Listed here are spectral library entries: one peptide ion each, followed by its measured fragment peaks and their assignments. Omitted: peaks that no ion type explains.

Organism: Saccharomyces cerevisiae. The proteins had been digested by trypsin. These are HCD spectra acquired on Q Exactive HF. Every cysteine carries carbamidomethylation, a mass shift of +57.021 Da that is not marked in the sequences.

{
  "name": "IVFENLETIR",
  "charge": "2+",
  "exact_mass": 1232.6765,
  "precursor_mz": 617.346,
  "msms": [[102.055,21,"Imm-E"],[120.081,473,"Imm-F"],[175.119,135,"y1"],[185.165,795,"a2"],[197.129,43,"TI-H2O internal"],[200.139,27,"NL-CO internal"],[213.160,365,"b2"],[215.139,22,"TI internal"],[219.149,56,"VF-CO internal"],[228.133,18,"NL internal"],[247.144,33,"VF internal"],[249.123,128,"FE-CO internal"],[277.118,115,"FE internal"],[288.203,27,"y2"],[357.179,25,"ENL internal"],[360.230,17,"b3"],[389.251,113,"y3"],[391.162,63,"FEN internal"],[518.294,136,"y4"],[631.376,100,"y5"],[728.400,45,"y6-NH3"],[745.421,370,"y6"],[856.453,43,"y7-H2O"],[857.442,28,"y7-NH3"],[874.463,313,"y7"],[1004.513,42,"y8-NH3"],[1021.532,999,"y8"],[1120.595,121,"y9"]]
}
Confidence in the match: 99%

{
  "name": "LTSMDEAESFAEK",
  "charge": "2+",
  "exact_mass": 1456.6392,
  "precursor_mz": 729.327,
  "msms": [[102.055,71,"Imm-E"],[104.053,225,"Imm-M"],[120.081,390,"Imm-F"],[129.102,339,"y1-H2O"],[130.086,167,"y1-NH3"],[147.113,335,"y1"],[187.144,999,"a2"],[197.129,568,"b2-H2O"],[215.140,499,"b2"],[258.144,146,"y2-H2O"],[276.156,132,"y2"],[284.161,677,"b3-H2O"],[316.117,126,"DEA internal"],[334.106,149,"SMD internal"],[347.192,321,"y3"],[494.262,232,"y4"],[581.297,530,"y5"],[710.336,254,"y6"],[781.372,345,"y7"],[892.404,70,"y8-H2O"],[910.415,264,"y8"],[1025.443,547,"y9"],[1156.483,192,"y10"],[1243.516,452,"y11"],[1344.552,93,"y12"]]
}
Confidence in the match: 99%

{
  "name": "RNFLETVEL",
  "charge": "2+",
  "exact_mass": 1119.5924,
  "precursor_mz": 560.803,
  "msms": [[102.055,294,"Imm-E"],[120.081,310,"Imm-F"],[132.102,437,"y1"],[173.129,230,"TV-CO internal"],[183.113,42,"TV-H2O internal"],[201.123,399,"TV internal"],[203.103,23,"ET-CO internal"],[213.087,58,"ET-H2O internal"],[229.118,211,"VE internal"],[231.096,49,"ET internal"],[243.134,999,"y2-H2O"],[261.142,83,"y2"],[266.153,37,"b4^2"],[330.677,27,"b5^2"],[372.195,122,"b6-H2O^2"],[381.203,46,"b6^2"],[418.220,89,"b3"],[421.730,23,"b7-H2O^2"],[503.310,36,"a4"],[531.305,176,"b4"],[632.352,61,"a5"],[643.315,22,"b5-NH3"],[660.346,361,"b5"],[733.399,120,"a6"],[743.384,415,"b6-H2O"],[761.394,553,"b6"],[832.468,510,"a7"],[842.446,26,"b7-H2O"],[860.463,349,"b7"],[961.510,134,"a8"],[989.505,261,"b8"]]
}
Confidence in the match: 98%

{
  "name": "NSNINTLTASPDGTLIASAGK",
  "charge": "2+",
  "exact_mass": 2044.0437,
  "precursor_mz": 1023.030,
  "msms": [[129.102,185,"y1-H2O"],[130.087,69,"y1-NH3"],[147.113,160,"y1"],[200.139,125,"NI-CO internal"],[202.082,999,"b2"],[204.134,215,"y2"],[216.098,154,"NT internal"],[228.134,158,"NI internal"],[275.172,164,"y3"],[288.130,142,"a3"],[298.113,111,"b3-H2O"],[299.097,100,"b3-NH3"],[311.173,91,"INT-H2O internal"],[316.126,662,"b3"],[329.183,96,"INT internal"],[362.203,318,"y4"],[401.215,170,"a4"],[429.209,427,"b4"],[433.241,573,"y5"],[484.242,76,"PDGTL internal"],[543.247,69,"b5"],[546.328,250,"y6"],[597.327,109,"PDGTLI internal"],[626.289,136,"b6-H2O"],[627.273,155,"b6-NH3"],[644.299,154,"b6"],[659.413,111,"y7"],[739.372,117,"b7-H2O"],[740.362,126,"b7-NH3"],[757.388,86,"b7"],[817.480,329,"y9"],[841.403,68,"b8-NH3"],[1029.558,912,"y11"],[1098.584,68,"y12-H2O"],[1116.591,682,"y12"],[1187.627,442,"y13"],[1288.675,683,"y14"],[1401.763,189,"y15"],[1502.800,102,"y16"],[1616.850,159,"y17"]]
}
Confidence in the match: 99%

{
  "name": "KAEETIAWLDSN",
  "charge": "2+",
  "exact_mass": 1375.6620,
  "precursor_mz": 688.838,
  "msms": [[102.055,236,"Imm-E"],[133.061,999,"y1"],[159.092,875,"Imm-W"],[183.113,237,"b2-NH3"],[200.139,347,"b2"],[202.082,408,"y2-H2O"],[203.066,556,"y2-NH3"],[220.093,696,"y2"],[317.108,238,"y3-H2O"],[329.184,168,"b3"],[335.117,146,"y3"],[672.362,262,"b6"],[743.395,427,"b7"],[929.478,296,"b8"]]
}
Confidence in the match: 99%